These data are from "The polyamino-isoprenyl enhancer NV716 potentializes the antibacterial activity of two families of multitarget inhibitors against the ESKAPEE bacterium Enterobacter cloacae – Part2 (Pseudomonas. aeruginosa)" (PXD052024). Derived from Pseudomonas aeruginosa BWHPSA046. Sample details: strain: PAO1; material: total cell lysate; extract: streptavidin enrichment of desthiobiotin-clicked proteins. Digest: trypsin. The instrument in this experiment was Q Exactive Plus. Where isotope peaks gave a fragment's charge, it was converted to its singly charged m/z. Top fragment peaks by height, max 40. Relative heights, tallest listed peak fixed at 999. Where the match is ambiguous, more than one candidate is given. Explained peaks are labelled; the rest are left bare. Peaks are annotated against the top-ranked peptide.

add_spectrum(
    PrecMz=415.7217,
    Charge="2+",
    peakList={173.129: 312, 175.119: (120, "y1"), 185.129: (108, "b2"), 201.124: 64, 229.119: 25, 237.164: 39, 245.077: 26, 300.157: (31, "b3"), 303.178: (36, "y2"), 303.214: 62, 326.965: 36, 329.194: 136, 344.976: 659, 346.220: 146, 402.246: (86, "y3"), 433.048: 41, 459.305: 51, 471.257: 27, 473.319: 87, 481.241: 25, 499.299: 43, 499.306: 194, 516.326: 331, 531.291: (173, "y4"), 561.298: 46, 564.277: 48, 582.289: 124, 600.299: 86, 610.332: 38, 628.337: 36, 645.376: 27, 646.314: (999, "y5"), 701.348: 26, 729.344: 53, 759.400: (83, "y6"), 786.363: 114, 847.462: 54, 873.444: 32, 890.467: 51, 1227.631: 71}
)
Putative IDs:
#1 ALDEVQR (prob. 0.99)
Share of listed intensity explained: 34%
Backbone bonds with an ion: 6 of 6
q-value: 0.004
Measured neutral mass: 829.429 Da
Residues the ladder does not order: none